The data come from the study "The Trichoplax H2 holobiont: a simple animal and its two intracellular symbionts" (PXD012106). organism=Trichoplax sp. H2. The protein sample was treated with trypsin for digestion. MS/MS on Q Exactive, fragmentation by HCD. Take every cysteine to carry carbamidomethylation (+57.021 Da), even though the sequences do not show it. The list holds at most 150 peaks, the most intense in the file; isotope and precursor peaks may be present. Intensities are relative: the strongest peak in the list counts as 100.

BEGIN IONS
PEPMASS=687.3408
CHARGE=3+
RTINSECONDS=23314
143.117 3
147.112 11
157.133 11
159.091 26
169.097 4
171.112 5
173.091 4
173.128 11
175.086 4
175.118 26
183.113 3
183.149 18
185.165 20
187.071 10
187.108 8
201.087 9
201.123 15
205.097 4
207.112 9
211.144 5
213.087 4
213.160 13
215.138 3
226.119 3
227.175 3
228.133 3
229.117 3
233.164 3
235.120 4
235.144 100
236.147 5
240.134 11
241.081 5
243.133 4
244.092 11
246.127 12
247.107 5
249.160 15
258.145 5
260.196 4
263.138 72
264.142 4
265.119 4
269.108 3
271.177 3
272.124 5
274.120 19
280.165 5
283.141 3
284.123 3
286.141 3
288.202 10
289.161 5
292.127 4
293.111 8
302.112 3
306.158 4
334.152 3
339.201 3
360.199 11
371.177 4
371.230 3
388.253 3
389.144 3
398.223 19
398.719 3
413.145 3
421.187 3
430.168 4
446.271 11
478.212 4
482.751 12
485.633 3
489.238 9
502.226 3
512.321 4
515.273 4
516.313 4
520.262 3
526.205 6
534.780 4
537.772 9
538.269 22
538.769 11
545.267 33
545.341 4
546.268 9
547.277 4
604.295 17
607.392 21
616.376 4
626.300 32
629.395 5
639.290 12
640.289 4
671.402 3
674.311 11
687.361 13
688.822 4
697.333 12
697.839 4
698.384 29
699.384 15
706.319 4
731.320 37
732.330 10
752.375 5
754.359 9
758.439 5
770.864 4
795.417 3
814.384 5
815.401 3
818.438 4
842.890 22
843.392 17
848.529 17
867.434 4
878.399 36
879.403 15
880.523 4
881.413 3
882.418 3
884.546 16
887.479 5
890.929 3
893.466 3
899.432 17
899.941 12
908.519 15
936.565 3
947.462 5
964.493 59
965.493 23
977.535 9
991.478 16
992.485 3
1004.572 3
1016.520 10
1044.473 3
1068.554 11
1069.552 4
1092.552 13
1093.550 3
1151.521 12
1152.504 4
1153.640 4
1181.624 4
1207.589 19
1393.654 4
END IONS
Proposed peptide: VYIGSFWDQPLQHEANR (confidence 0.99)
Molecular formula: C94H134N26O27
Bond coverage: 15 of 16
Protein match: Uncharacterized protein (TRIADDRAFT_56433, B3RY44)
Measured neutral mass: 2059.001 Da
Marked peaks:
y1 175.118
y2 289.161
y3 360.199
y4 489.238
y5 626.300
y6 754.359
y7 867.434
y8 964.493
y8^2+ 482.751
y9 1092.552
y10 1207.589
y10^2+ 604.295
y11 1393.654
y11^2+ 697.333
y12^2+ 770.864
y13^2+ 814.384
y14^2+ 842.890
y15^2+ 899.432
b2 263.138
y8-17 947.462
y9-18^2+ 537.772
y9-17^2+ 538.269
y15-17^2+ 890.929
a2 235.144
internal IG-28 143.117
internal IG 171.112
internal EA-28 173.091
internal PL-28 183.149
internal EA 201.087
internal PL 211.144
internal QP 226.119
internal IGS-18 240.134
internal DQ 244.092
internal IGS 258.145
internal WD-28 274.120
internal GSF 292.127
internal WD 302.112
internal FW-28 306.158
internal FW 334.152
internal QPL 339.201
internal SFW 421.187
internal WDQ 430.168
immonium W 159.091
a2 iso1 236.147
b2 iso1 264.142
y9-17^2+ iso1 538.769
y11^2+ iso1 697.839
y14^2+ iso1 843.392
y15^2+ iso1 899.941
y8 iso1 965.493
y9 iso1 1093.550